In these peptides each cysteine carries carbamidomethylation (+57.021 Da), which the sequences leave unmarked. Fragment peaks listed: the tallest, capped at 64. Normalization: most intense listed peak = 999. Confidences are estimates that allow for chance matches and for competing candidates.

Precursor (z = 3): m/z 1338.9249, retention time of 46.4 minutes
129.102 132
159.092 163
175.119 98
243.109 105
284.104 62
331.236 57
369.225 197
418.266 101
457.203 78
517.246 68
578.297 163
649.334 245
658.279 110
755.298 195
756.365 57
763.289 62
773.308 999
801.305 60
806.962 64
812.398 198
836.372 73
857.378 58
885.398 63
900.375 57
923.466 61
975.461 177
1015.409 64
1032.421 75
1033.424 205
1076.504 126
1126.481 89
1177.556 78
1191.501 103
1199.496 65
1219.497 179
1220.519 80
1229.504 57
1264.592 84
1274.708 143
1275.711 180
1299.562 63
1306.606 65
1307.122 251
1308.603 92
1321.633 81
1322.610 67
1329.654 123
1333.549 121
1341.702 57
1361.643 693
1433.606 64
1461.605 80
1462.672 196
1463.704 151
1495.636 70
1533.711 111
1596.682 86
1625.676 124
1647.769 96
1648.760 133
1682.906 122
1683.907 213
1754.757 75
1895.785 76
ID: EDREQDPYWNQYGVDNATWNATPSTTYYACSLAK
Posterior probability: 99%
Mods: only the fixed ones
Molecular formula: C176H248N46O61S
Theoretical neutral mass: 4013.7439 Da
Error: +2.2 ppm
Intensity explained: 57%
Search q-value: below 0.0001
Residues whose order the peaks leave open: E1-Q5, P7-Y8, Y12-D15, N16-W19, N20-T22, L32-K34
Fragment assignments:
129.102 132 y1-18
159.092 163 W immonium
175.119 98 unassigned
243.109 105 NQ internal
284.104 62 unassigned
331.236 57 y3
369.225 197 unassigned
418.266 101 y4
457.203 78 unassigned
517.246 68 unassigned
578.297 163 y5
649.334 245 y6
658.279 110 b5
755.298 195 b6-18
756.365 57 unassigned
763.289 62 unassigned
773.308 999 b6
801.305 60 unassigned
806.962 64 unassigned
812.398 198 y7
836.372 73 unassigned
857.378 58 unassigned
885.398 63 unassigned
900.375 57 unassigned
923.466 61 unassigned
975.461 177 y8
1015.409 64 b8-18
1032.421 75 b17-17(2+)
1033.424 205 b8
1076.504 126 y9
1126.481 89 unassigned
1177.556 78 y10
1191.501 103 a9
1199.496 65 unassigned
1219.497 179 b9
1220.519 80 unassigned
1229.504 57 unassigned
1264.592 84 y11
1274.708 143 unassigned
1275.711 180 unassigned
1299.562 63 unassigned
1306.606 65 unassigned
1307.122 251 unassigned
1308.603 92 unassigned
1321.633 81 unassigned
1322.610 67 unassigned
1329.654 123 unassigned
1333.549 121 b10
1341.702 57 unassigned
1361.643 693 y12
1433.606 64 a11
1461.605 80 b11
1462.672 196 unassigned
1463.704 151 unassigned
1495.636 70 unassigned
1533.711 111 unassigned
1596.682 86 unassigned
1625.676 124 unassigned
1647.769 96 y15
1648.760 133 y15 iso1
1682.906 122 unassigned
1683.907 213 unassigned
1754.757 75 unassigned
1895.785 76 b15

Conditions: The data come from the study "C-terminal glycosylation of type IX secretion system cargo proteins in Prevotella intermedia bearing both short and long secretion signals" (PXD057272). The specimen is from Prevotella intermedia ATCC 25611 = DSM 20706. Sample conditions: strain: ATCC 25611; medium: brain-heart infusion and tryptic soy broth with hemin, vitamin K and cysteine; time: 24 h growth. Digestion protease: trypsin. The mass spectrometer used for acquisition was Orbitrap Fusion Lumos.